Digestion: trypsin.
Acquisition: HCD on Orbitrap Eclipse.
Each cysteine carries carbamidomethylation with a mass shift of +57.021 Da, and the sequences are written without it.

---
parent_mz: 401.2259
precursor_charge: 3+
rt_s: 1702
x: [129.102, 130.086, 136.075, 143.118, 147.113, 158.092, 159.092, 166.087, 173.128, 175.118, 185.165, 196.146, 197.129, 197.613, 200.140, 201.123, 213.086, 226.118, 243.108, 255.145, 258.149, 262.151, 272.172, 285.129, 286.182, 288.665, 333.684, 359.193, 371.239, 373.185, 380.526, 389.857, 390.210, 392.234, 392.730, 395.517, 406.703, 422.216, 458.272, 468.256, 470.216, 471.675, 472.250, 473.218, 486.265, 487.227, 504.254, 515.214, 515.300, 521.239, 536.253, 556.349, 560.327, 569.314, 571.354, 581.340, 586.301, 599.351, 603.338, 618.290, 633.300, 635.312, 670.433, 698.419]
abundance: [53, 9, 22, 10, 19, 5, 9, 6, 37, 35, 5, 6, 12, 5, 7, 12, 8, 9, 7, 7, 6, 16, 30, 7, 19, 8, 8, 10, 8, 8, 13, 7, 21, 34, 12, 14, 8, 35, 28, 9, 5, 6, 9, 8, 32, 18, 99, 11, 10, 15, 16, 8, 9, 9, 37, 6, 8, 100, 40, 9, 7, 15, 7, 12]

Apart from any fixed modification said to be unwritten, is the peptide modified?
No, there is none to report.

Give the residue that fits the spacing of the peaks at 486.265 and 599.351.
The gap equals 113.086 and corresponds to leucine or isoleucine (L/I), which has a residue mass of 113.084.

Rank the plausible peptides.
1. IRESLVNQSR (confidence 99%)

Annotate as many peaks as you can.
| m/z | ion |
|---|---|
| 158.092 | y1-NH3 |
| 175.118 | y1 |
| 262.151 | y2 |
| 371.239 | a3 |
| 373.185 | y3-NH3 |
| 390.210 | y3 |
| 458.272 | a4 |
| 468.256 | b4-H2O |
| 486.265 | b4 |
| 487.227 | y4-NH3 |
| 504.254 | y4 |
| 571.354 | a5 |
| 581.340 | b5-H2O |
| 599.351 | b5 |
| 698.419 | b6 |

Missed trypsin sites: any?
1 altogether: after R2.

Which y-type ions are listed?
y1, y2, y3 and y4.

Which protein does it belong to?
COMM domain-containing protein 1 (Commd1, G3HDR1), residues 104 to 113.

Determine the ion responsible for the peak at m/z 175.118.
Identity of m/z 175.118: y1 - the last residue (R), charge 1+.